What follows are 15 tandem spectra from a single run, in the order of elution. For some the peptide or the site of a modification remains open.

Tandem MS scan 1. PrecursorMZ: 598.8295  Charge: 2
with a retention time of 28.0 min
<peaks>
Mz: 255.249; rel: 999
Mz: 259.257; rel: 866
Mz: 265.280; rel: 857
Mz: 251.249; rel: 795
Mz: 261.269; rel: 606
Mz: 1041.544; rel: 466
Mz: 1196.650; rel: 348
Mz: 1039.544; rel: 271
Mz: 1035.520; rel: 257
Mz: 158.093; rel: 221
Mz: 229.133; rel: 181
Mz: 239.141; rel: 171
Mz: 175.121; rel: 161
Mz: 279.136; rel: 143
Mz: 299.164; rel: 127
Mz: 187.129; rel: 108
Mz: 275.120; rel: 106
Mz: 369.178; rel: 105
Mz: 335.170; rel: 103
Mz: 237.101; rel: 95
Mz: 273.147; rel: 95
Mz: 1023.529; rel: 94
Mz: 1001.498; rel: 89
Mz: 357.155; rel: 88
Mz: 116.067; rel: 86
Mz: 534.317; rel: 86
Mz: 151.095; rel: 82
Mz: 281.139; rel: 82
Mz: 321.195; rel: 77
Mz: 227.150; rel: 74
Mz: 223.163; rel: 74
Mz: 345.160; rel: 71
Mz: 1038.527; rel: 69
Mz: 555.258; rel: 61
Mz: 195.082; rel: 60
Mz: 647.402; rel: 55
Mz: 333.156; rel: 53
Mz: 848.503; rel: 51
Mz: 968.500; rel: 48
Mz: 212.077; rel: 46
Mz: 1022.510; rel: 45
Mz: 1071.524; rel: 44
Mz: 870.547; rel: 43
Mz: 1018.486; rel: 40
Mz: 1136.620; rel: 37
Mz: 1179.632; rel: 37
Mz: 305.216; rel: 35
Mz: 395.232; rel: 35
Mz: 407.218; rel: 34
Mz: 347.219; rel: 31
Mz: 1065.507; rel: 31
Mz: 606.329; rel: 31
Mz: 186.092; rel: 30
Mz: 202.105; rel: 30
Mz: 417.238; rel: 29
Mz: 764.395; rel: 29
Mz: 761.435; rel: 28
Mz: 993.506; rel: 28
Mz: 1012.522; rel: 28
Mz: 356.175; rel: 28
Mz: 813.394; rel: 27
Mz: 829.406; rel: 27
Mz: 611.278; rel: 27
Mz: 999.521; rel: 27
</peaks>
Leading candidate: (tmtpro)-QTLNSSSR (prob. 0.90)
Mods: a TMTpro tag on the N-terminus | Error: -3.1 ppm | Matched intensity: 10% | Protein: Rho guanine nucleotide exchange factor (Arhgef7, G3I1U6)
Matched peaks: 158.093 is y1-NH3, 175.121 is y1, 534.317 is b2, 647.402 is b3, 761.435 is b4, 764.395 is y7, 1196.650 is precursor

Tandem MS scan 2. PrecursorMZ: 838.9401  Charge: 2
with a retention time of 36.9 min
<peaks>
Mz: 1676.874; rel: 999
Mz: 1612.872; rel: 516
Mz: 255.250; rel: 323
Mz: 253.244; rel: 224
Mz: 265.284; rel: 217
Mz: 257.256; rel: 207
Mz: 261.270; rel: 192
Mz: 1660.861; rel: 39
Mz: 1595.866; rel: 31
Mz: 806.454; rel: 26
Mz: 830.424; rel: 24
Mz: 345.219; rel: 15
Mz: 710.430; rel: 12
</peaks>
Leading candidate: (tmtpro)-M(ox)ENGQSTGTK(tmtpro) (prob. 0.60); else anything else (prob. 0.40)
Matched peaks: 710.430 is y4, 830.424 is precursor-NH3++, 1676.874 is precursor

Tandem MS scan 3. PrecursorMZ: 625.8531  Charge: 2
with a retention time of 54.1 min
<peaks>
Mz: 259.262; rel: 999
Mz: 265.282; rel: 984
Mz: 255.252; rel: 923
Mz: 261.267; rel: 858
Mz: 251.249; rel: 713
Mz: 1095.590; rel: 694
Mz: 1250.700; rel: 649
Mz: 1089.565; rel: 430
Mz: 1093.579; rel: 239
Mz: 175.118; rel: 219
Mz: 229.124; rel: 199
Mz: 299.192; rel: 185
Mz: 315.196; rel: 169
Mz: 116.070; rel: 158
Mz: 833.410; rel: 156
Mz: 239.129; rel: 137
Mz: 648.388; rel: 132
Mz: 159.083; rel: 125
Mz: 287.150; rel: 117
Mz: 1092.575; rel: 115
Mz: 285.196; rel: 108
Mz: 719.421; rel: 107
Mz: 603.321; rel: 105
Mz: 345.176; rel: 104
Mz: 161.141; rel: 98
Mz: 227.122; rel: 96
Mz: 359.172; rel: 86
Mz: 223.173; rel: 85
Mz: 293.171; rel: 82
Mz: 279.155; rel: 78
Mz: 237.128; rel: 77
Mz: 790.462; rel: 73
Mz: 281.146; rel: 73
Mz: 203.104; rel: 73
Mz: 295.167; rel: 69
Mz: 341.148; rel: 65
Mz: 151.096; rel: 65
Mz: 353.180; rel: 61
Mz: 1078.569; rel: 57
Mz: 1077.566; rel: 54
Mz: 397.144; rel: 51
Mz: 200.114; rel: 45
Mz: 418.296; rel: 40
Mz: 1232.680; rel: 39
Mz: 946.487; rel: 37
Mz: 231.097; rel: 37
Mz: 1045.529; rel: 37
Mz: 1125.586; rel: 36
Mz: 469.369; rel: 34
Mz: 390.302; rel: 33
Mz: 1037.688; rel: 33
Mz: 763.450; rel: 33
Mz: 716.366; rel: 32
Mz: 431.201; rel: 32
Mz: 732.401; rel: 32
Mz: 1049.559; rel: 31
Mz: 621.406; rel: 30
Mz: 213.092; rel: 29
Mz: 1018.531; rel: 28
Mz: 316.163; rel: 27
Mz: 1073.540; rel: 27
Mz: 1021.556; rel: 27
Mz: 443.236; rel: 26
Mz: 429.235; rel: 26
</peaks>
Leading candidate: (tmtpro)-ITEAAQSAR (prob. 0.90)
Mods: a TMTpro tag on the N-terminus | Error: -2.8 ppm | Matched intensity: 15%
Matched peaks: 175.118 is y1, 316.163 is y3-NH3, 390.302 is a1, 418.296 is b1, 443.236 is y4-H2O, 603.321 is y6, 648.388 is b3, 719.421 is b4, 790.462 is b5, 833.410 is y8, 1250.700 is precursor

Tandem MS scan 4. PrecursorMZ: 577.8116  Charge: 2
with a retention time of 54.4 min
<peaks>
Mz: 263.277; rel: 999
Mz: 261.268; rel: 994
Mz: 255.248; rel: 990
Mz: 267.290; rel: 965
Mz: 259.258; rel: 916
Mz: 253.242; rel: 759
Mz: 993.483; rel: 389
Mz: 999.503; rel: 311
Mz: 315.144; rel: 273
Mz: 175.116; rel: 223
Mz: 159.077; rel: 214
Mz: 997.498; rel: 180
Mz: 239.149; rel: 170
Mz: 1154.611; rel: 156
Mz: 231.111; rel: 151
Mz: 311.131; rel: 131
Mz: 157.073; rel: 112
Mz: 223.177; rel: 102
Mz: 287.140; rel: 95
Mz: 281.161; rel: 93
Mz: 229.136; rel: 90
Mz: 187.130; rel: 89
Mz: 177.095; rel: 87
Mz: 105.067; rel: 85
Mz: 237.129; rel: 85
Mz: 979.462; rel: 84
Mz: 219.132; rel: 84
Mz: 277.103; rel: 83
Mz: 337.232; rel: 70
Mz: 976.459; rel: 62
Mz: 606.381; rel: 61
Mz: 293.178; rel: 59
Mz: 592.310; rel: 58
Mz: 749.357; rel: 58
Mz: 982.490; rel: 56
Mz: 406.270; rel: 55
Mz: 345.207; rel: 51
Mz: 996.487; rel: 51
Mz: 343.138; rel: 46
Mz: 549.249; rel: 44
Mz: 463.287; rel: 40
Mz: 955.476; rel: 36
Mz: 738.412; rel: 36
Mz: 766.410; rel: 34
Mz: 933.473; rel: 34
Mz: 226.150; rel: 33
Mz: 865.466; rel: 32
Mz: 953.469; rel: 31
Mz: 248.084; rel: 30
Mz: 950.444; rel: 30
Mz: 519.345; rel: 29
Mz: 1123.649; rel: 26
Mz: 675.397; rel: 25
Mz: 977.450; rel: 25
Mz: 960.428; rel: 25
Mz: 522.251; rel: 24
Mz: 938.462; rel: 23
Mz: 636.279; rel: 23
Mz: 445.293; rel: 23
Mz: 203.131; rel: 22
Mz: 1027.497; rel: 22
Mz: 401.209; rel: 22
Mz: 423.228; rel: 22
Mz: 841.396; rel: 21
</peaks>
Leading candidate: (tmtpro)-TLSC(cam)VDR (prob. 0.90)
Mods: a TMTpro tag on the N-terminus and carbamidomethylation on C4 | Error: +0.0 ppm | Matched intensity: 7%
Matched peaks: 175.116 is y1, 406.270 is b1, 519.345 is b2, 549.249 is y4, 606.381 is b3, 636.279 is y5, 738.412 is a4, 749.357 is y6, 766.410 is b4, 865.466 is b5, 1154.611 is precursor

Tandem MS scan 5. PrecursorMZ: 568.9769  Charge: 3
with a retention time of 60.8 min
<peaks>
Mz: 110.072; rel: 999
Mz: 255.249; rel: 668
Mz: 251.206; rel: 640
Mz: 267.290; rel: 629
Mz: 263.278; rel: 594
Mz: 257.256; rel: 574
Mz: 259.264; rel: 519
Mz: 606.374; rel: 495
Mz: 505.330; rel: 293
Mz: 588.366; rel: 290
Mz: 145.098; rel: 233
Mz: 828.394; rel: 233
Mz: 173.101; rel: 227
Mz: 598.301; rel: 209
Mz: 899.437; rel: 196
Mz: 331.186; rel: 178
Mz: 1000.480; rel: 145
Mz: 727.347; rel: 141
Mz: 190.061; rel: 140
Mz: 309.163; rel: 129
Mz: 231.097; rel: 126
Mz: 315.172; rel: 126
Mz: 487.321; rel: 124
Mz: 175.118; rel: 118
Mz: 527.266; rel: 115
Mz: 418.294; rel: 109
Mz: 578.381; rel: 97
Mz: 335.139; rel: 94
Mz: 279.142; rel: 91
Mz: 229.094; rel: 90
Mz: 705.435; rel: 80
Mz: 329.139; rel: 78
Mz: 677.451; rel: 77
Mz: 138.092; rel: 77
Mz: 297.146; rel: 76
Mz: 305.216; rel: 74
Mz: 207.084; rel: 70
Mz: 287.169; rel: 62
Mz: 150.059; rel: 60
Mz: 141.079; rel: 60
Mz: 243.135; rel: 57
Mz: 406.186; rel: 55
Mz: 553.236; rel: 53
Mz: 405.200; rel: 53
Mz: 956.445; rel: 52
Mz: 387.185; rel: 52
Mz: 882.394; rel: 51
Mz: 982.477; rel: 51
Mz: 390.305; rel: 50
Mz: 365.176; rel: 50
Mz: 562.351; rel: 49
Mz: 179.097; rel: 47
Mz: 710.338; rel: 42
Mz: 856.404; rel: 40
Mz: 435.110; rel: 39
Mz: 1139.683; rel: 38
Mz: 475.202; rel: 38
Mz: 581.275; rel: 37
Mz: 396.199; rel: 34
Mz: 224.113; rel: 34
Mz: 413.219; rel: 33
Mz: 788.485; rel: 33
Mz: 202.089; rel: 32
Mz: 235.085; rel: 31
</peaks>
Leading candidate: (tmtpro)-LSTVTATEANHTR (prob. 0.99)
Mods: a TMTpro tag on the N-terminus | Error: -2.2 ppm | Matched intensity: 39% | Protein: NOP14 nucleolar protein (Nop14, A0A8C2LPU1)
Matched peaks: 110.072 is imm(H), 175.118 is y1, 390.305 is a1, 396.199 is y3-NH3, 406.186 is y7-NH3++, 413.219 is y3, 418.294 is b1, 487.321 is b2-H2O, 505.330 is b2, 527.266 is y4, 578.381 is a3, 581.275 is y5-NH3, 588.366 is b3-H2O, 598.301 is y5, 606.374 is b3, 677.451 is a4, 705.435 is b4, 727.347 is y6, 788.485 is b5-H2O, 828.394 is y7, 882.394 is y8-NH3, 899.437 is y8, 982.477 is y9-H2O, 1000.480 is y9

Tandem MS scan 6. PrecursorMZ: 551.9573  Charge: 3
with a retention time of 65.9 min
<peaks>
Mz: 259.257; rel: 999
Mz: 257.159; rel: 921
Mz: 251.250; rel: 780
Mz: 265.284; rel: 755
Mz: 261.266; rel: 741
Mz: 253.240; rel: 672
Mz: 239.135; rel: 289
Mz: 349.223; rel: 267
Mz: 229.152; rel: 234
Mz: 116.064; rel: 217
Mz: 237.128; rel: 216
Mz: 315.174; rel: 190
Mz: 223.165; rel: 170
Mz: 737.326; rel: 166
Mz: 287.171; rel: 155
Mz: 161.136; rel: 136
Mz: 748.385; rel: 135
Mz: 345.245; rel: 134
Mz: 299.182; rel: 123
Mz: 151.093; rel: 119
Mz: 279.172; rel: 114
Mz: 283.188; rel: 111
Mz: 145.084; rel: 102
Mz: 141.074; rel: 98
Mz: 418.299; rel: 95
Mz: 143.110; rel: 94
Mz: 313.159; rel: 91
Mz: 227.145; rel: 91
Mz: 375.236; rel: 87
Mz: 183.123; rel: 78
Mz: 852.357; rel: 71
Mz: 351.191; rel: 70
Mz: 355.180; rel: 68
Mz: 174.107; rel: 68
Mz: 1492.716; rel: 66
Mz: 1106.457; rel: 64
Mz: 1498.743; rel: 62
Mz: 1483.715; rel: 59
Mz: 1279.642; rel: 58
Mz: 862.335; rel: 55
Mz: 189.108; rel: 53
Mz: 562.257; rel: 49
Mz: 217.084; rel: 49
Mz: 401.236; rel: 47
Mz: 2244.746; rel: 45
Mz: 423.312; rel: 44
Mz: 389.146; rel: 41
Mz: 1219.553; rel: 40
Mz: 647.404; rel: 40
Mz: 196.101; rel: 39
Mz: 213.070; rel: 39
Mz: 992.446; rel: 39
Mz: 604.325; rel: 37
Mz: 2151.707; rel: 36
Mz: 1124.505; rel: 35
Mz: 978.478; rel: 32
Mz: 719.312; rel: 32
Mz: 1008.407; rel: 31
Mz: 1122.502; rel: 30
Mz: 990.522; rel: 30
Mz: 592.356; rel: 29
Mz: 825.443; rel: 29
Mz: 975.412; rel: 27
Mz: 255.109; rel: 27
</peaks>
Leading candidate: (tmtpro)-LLDRDSC(cam)DTVR (prob. 0.90)
Mods: a TMTpro tag on the N-terminus and carbamidomethylation on C7 | Error: +1.5 ppm | Matched intensity: 15%
Matched peaks: 257.159 is y2-NH3, 375.236 is y3, 418.299 is b1, 719.312 is y6-H2O, 737.326 is y6, 852.357 is y7, 1106.457 is y9-NH3, 1279.642 is b8

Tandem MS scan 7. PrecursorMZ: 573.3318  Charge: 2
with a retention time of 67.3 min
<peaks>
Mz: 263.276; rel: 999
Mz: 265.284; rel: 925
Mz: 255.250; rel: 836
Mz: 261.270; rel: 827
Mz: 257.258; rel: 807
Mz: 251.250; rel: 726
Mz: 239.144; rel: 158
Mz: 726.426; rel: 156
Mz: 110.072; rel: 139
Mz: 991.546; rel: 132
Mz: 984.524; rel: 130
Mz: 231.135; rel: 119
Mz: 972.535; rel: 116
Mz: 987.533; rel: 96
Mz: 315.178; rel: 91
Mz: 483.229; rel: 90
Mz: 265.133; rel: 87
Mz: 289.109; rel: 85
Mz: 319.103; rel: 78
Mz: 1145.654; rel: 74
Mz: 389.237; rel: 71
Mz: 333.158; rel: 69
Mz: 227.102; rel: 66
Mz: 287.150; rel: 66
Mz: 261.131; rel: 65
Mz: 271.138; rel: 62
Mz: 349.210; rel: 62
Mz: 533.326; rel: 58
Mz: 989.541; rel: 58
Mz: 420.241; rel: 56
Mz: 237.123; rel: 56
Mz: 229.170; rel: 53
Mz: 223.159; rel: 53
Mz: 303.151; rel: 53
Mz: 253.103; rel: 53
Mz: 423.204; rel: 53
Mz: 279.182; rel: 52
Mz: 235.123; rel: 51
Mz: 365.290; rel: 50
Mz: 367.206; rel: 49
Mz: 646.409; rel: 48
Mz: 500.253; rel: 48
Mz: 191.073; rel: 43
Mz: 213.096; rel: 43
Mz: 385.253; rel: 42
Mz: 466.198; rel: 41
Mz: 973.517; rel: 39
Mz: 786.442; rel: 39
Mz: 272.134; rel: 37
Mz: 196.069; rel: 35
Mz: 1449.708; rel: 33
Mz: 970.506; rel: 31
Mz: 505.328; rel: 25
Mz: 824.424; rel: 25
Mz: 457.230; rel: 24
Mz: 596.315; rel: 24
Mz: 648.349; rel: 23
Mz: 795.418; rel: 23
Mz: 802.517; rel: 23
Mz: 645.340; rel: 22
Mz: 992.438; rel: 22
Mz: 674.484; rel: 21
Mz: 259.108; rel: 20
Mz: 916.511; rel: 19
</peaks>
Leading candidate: (tmtpro)-DILPNNR (prob. 0.80); else anything else (prob. 0.20)
Matched peaks: 272.134 is y2-NH3, 420.241 is b1, 483.229 is y4-NH3, 500.253 is y4, 505.328 is a2, 533.326 is b2, 596.315 is y5-NH3, 646.409 is b3, 726.426 is y6, 1145.654 is precursor

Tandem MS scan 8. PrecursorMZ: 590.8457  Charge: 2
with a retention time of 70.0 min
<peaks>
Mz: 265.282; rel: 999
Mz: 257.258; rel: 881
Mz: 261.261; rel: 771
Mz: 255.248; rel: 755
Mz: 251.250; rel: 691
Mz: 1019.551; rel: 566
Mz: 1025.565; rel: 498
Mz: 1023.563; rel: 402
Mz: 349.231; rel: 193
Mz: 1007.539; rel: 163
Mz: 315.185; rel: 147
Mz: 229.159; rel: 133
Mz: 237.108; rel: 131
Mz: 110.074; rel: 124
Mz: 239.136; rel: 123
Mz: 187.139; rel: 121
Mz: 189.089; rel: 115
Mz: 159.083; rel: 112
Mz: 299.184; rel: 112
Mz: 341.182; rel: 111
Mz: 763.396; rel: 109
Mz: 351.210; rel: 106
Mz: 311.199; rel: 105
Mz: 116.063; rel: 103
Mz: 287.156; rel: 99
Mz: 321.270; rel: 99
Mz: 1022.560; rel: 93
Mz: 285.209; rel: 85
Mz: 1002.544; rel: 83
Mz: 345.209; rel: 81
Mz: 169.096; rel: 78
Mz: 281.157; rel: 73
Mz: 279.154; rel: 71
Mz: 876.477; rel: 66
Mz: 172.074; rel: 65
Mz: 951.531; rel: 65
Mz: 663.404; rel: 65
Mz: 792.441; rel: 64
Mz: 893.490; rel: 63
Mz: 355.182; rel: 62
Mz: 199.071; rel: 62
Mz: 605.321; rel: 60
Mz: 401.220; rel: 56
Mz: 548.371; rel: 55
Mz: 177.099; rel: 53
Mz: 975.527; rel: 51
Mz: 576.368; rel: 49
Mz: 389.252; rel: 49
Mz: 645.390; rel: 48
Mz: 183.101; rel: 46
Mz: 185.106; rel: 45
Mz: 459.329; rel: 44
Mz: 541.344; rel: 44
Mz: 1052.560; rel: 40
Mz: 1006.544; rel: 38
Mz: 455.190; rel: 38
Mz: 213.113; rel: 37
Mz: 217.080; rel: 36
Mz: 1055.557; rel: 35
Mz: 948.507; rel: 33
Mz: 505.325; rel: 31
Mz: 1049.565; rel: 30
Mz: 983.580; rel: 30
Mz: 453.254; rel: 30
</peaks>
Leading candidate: (tmtpro)-LSASETLR (prob. 0.90)
Mods: a TMTpro tag on the N-terminus | Error: -1.3 ppm | Matched intensity: 6% | Protein: 28S ribosomal protein S36, mitochondrial (Kgd4, A0A8C2MFV4)
Matched peaks: 389.252 is y3, 505.325 is b2, 548.371 is a3, 576.368 is b3, 605.321 is y5, 645.390 is b4-H2O, 663.404 is b4, 763.396 is y7, 792.441 is b5, 893.490 is b6

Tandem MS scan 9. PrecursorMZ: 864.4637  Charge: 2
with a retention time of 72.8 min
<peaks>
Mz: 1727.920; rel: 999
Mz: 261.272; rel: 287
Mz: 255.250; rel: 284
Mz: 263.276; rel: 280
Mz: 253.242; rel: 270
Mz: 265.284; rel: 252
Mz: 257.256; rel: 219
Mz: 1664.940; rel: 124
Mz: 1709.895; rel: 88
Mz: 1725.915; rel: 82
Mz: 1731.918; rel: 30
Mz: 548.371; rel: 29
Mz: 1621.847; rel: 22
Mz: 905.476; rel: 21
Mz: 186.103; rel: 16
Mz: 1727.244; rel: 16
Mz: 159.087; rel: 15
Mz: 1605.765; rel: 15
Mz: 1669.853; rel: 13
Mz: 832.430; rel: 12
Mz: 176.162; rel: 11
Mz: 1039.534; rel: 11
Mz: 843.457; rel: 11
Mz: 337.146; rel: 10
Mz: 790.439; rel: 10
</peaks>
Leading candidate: (tmtpro)-QQGATDWGEK(tmtpro) (prob. 0.90)
Mods: a TMTpro tag on the N-terminus and a TMTpro tag on K10 | Error: -0.4 ppm | Matched intensity: 33%
Matched peaks: 790.439 is b5, 905.476 is b6, 1039.534 is y6, 1727.920 is precursor

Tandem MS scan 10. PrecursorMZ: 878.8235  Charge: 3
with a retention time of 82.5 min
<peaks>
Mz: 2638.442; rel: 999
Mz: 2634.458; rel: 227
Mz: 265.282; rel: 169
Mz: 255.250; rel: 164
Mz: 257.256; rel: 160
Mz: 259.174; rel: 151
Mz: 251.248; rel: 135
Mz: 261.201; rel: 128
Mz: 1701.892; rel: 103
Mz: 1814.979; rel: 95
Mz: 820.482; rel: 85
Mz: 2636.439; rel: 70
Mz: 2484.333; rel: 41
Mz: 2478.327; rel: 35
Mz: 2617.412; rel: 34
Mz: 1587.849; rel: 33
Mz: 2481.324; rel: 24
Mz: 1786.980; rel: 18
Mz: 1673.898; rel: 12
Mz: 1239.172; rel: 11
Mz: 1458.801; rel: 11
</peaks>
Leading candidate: (tmtpro)-K(tmtpro)QAEETYENIPGQSK(tmtpro) (prob. 0.90)
Mods: a TMTpro tag on the N-terminus, a TMTpro tag on K1 and a TMTpro tag on K15 | Error: +0.2 ppm | Matched intensity: 22%
Matched peaks: 820.482 is y5, 1458.801 is b7, 1587.849 is b8, 1673.898 is a9, 1701.892 is b9, 1786.980 is a10, 1814.979 is b10, 2634.458 is precursor

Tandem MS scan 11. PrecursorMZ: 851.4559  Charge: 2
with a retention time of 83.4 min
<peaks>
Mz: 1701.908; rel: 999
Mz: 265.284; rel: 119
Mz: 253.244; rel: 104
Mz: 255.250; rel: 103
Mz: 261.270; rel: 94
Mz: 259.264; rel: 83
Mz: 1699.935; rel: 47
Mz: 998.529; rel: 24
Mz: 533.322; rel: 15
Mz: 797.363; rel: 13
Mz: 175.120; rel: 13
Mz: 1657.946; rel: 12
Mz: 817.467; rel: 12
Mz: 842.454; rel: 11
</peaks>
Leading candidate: (tmtpro)-LDGNLPTQPGETR (prob. 0.90)
Mods: a TMTpro tag on the N-terminus | Error: -2.7 ppm | Matched intensity: 65%
Matched peaks: 175.120 is y1, 533.322 is b2, 817.467 is b5, 842.454 is precursor-H2O++, 998.529 is y9, 1701.908 is precursor

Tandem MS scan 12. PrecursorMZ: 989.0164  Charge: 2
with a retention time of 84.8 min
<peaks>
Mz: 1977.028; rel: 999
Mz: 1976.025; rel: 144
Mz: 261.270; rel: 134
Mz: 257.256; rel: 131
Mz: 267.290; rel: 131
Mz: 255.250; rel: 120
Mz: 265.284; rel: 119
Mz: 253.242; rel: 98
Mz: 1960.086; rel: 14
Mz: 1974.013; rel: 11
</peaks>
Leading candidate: (tmtpro)-MATQTDSVC(cam)VEK(tmtpro) (prob. 0.60); else anything else (prob. 0.40)
Matched peaks: 1977.028 is precursor

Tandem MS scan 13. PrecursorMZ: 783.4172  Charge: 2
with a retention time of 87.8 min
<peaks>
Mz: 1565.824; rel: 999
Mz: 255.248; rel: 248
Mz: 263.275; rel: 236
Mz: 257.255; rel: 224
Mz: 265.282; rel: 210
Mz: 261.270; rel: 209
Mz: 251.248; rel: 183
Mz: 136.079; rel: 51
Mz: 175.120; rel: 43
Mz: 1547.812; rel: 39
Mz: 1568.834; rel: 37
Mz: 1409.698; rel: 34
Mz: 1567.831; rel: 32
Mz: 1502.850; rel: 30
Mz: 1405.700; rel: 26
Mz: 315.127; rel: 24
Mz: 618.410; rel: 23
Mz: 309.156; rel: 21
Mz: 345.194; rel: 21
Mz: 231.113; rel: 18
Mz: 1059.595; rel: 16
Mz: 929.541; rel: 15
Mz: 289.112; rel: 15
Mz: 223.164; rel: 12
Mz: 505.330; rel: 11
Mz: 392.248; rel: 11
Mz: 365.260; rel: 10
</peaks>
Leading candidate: (tmtpro)-SLLNQC(cam)IEER (prob. 0.90)
Mods: a TMTpro tag on the N-terminus and carbamidomethylation on C6 | Error: -0.3 ppm | Matched intensity: 39%
Matched peaks: 175.120 is y1, 392.248 is b1, 505.330 is b2, 618.410 is b3, 1565.824 is precursor

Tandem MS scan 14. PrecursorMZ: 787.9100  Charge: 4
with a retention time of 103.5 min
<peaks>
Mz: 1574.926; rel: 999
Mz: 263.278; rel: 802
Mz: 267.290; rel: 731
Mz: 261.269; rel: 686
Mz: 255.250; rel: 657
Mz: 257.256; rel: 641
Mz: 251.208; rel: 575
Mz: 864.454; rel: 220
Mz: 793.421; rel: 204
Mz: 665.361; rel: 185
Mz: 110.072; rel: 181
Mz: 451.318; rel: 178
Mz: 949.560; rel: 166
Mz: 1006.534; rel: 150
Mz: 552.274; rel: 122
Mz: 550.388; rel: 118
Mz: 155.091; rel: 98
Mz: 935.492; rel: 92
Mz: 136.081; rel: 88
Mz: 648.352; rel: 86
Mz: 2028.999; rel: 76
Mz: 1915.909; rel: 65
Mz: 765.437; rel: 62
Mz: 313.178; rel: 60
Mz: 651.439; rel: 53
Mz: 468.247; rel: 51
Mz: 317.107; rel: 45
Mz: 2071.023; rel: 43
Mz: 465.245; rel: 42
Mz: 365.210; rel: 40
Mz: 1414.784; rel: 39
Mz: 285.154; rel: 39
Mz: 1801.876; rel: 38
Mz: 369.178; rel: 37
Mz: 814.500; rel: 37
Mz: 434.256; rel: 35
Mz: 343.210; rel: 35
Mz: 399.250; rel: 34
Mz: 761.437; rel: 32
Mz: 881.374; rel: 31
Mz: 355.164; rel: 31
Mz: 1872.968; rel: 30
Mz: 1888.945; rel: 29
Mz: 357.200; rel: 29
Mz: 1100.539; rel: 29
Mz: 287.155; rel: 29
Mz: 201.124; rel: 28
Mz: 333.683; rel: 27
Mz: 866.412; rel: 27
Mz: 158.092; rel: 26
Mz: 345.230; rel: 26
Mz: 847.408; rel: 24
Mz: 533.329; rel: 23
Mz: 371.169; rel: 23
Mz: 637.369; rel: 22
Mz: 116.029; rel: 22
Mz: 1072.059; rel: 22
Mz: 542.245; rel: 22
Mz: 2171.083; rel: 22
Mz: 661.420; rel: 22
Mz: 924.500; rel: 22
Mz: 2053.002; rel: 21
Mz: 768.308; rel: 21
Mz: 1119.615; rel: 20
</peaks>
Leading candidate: (tmtpro)-C(cam)SLQAAAILDANDSHQAEPSSQVK(tmtpro) (prob. 0.99)
Mods: a TMTpro tag on the N-terminus, carbamidomethylation on C1 and a TMTpro tag on K24 | Error: -0.2 ppm | Matched intensity: 23%
Matched peaks: 110.072 is imm(H), 317.107 is internal NDS, 451.318 is y1, 465.245 is b1, 550.388 is y2, 552.274 is b2, 637.369 is a3, 661.420 is y3-NH3, 665.361 is b3, 793.421 is b4, 864.454 is b5, 935.492 is b6, 949.560 is y6, 1006.534 is b7, 1072.059 is y17++, 1100.539 is b18++, 1119.615 is b8, 1414.784 is y10, 1801.876 is y14, 2053.002 is b17-H2O, 2071.023 is b17

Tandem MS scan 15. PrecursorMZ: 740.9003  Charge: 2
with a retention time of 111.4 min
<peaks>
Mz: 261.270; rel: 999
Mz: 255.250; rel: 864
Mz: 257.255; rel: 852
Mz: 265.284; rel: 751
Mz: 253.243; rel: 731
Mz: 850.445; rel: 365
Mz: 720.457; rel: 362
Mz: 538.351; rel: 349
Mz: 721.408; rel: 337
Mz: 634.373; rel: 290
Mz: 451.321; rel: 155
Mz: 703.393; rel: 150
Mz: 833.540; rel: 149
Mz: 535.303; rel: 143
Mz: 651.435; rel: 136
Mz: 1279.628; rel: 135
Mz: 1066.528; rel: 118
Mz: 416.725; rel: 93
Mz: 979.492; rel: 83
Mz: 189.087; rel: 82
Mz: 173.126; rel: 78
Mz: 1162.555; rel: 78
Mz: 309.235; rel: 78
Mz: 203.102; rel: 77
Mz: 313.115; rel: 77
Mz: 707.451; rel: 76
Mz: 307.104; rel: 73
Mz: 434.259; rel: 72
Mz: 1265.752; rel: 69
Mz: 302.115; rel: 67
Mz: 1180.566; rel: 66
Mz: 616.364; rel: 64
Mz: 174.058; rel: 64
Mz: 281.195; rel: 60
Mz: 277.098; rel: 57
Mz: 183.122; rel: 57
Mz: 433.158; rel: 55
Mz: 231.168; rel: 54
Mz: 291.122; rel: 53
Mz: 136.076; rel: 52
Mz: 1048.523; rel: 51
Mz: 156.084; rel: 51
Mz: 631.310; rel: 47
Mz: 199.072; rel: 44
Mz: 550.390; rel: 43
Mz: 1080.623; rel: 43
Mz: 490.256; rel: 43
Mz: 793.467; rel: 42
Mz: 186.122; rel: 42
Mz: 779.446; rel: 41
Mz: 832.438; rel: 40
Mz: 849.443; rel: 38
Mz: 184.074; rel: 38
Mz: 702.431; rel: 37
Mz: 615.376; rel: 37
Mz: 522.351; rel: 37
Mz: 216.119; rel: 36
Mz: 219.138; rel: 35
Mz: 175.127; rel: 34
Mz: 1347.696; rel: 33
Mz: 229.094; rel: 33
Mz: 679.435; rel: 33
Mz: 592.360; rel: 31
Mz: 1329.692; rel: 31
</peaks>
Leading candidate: (ac)-MQVSSLNEVK(tmtpro) (prob. 0.90)
Mods: acetylation on the N-terminus and a TMTpro tag on K10 | Error: -4.5 ppm | Matched intensity: 5% | Protein: Nucleolar protein 10 (Nol10, G3HB02)
Matched peaks: 174.058 is b1, 302.115 is b2, 451.321 is y1, 550.390 is y2, 679.435 is y3, 793.467 is y4, 1080.623 is y7

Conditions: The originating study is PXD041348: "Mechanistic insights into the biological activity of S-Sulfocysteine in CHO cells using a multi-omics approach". Organism(s): Cricetulus griseus. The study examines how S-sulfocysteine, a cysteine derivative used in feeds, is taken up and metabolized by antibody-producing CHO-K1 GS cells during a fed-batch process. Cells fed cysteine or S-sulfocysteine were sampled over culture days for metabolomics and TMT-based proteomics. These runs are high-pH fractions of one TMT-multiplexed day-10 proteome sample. The sample: run type: fraction series; strain: CHO-K1 GS; material: cells; extract: tryptic peptides, high pH reversed-phase fraction; fraction: fraction 2. Protein cleavage by trypsin. Measured on timsTOF Pro.